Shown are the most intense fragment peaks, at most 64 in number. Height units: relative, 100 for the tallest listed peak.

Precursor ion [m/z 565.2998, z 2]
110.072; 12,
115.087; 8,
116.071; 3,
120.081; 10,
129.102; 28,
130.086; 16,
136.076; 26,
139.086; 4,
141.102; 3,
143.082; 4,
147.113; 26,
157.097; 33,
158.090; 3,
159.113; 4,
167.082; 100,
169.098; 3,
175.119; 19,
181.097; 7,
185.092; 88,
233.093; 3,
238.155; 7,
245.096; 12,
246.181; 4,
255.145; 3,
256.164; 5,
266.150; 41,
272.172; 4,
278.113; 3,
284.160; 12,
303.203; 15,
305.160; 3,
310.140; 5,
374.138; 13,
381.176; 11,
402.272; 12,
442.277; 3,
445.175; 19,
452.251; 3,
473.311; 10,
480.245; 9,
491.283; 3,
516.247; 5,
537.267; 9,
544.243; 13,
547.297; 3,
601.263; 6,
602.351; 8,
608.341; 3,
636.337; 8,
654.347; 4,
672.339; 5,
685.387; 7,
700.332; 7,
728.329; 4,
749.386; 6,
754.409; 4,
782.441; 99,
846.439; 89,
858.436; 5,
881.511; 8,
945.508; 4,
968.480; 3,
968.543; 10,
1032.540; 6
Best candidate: PSVPM[Oxidation]EAVGVK
Probability correct: 99%
Competing matches: n/a
Mods: oxidation on M5; Mass error: +0.1 ppm
Ion assignments: y(1)-H2O (129.102); y(1)-NH3 (130.086); y(1) (147.113); a(2) (157.097); b(2)-H2O (167.082); b(2) (185.092); int PM[Oxidation] (245.096); y(2) (246.181); a(3) (256.164); b(3)-H2O (266.150); b(3) (284.160); y(3) (303.203); int PM[Oxidation]E (374.138); y(4) (402.272); int PM[Oxidation]EA (445.175); y(5) (473.311); int PM[Oxidation]EAV (544.243); int PM[Oxidation]EAVG (601.263); y(6) (602.351); y(7)-CH4SO (685.387); a(7) (700.332); b(7) (728.329); y(7) (749.386); y(8)-CH4SO (782.441); y(8) (846.439); y(9)-CH4SO (881.511); y(9) (945.508); y(10)-CH4SO (968.543); y(10) (1032.540)

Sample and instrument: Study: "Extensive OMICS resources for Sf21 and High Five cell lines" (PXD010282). The study's record names Spodoptera frugiperda and Trichoplusia ni. Sample details: strain: Sf21; material: cells; extract: tryptic peptides, high pH reversed-phase prefractionated; method: MaxQuant Andromeda peak list, HCD FTMS. Proteins were proteolysed with trypsin. Processing: isotope clusters collapsed and converted to charge 1; other peaks left as measured.